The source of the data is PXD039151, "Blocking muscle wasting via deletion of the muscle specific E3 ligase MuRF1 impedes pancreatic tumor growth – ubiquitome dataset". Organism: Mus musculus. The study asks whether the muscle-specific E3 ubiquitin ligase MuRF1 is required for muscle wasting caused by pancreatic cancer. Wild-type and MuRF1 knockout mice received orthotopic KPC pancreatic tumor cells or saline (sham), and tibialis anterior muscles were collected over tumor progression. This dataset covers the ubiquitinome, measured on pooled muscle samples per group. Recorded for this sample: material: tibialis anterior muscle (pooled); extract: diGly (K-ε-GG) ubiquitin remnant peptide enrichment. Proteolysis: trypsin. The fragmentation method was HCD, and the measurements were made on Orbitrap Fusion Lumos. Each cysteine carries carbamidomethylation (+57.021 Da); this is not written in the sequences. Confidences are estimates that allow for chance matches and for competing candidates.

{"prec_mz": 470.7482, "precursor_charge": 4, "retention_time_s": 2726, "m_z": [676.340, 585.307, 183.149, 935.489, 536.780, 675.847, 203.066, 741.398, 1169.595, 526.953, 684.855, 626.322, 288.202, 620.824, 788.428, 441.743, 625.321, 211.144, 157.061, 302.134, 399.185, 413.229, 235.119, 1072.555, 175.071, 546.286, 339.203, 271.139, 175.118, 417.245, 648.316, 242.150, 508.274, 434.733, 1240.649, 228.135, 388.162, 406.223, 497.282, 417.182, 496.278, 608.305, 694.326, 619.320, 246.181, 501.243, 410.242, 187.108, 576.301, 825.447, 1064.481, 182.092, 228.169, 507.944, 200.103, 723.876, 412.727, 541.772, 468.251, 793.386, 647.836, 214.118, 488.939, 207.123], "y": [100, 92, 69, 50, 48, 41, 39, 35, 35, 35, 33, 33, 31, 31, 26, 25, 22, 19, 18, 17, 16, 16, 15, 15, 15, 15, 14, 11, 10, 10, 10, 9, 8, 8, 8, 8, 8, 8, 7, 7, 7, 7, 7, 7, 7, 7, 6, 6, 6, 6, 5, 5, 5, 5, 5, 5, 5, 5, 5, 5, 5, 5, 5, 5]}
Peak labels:
y1 175.118
y2 288.202
y3 417.245
y4 546.286
y5 788.428
y6 935.489
y6^2+ 468.251
y7 1072.555
y7^2+ 536.780
y8 1169.595
y8^2+ 585.307
y9 1240.649
y9^2+ 620.824
y10^2+ 684.855
y11^2+ 741.398
y12^3+ 526.953
b2 203.066
b3 302.134
b4 399.185
y8-H2O^2+ 576.301
y10-H2O^2+ 675.847
y10-NH3^2+ 676.340
a2 175.071
internal-PI-CO 183.149
internal-QA 200.103
internal-PH-CO 207.123
internal-PI 211.144
internal-PH 235.119
internal-IQ 242.150
internal-PIQ 339.203
internal-PIQA 410.242
Suggested sequence: SDVPIQAPHFK(gg)EELR
Posterior probability: 99%
Modified residues: a diglycine remnant of ubiquitin on K11
Elemental formula: C83H130N24O26
Calculated monoisotopic mass: 1878.9588 Da
Mass error: +2.6 ppm
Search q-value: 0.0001
Protein: Titin (Ttn, A2ASS6)
Residues: 32710-32724
Precursor neutral mass: 1878.964 Da